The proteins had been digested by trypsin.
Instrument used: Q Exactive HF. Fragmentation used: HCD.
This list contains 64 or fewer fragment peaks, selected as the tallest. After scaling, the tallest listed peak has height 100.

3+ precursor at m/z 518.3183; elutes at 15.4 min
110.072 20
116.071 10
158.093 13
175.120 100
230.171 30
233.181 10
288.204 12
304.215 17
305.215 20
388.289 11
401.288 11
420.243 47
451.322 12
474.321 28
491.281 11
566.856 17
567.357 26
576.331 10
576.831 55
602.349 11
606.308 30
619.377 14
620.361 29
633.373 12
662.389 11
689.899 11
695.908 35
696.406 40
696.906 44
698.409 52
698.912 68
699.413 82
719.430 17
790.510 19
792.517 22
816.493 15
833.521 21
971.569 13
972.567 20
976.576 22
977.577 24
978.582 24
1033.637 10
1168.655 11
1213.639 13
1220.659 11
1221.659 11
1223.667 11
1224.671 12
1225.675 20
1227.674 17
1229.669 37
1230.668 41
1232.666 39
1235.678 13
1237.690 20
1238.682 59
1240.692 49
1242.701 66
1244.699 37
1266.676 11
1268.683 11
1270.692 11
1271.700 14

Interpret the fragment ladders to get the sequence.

In neutral form, the 3+ precursor at m/z 518.3183 has a mass of 1551.933 Da.

y ions read from the C-terminal end; the starting point is water plus a proton (19.018):
y1 175.120: +156.102 = R
y2 288.204: +113.084 = L/I
y3 401.288: +113.084 = L/I
Remainder from the last y ion to MH+: 1151.65 = an unassigned stretch

b ladder as read from the N-terminus, with a proton (1.007) as the base:
b1 420.243: +419.236 = D with the terminal +304.21
b2 491.281: +71.038 = A
b3 606.308: +115.027 = D

b 606.308 plus y 401.288 differs from the neutral mass plus two protons by 546.35 = a gap (could be K(+304.21) + N, in either order)

Partial sequence: [TMTpro]-DAD[546.35 Da]LLR. Any L could be I.

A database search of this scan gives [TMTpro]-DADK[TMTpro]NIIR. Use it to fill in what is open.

546.35 = K[TMTpro]N (calculated 546.345)
Its calculated mass is 1551.923 Da, and the precursor gives 1551.933.

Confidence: 0.99
Fragment annotation: 175.120: y1, 576.831: b5^2, 420.243: b1, 606.308: b3, 474.321: y5^2, 567.357: y7^2, 305.215: whole tag, 619.377: int(ADK[TMTpro]), 158.093: y1-NH3, 633.373: b6^2, 288.204: y2, 491.281: b2, 401.288: y3
Apparently also in the isolation window: [TMTpro]-DVTVPEK[TMTpro]R (3+, m/z 517.98): 620.361: b3, 719.430: b4, 833.521: y4, 1033.637: y6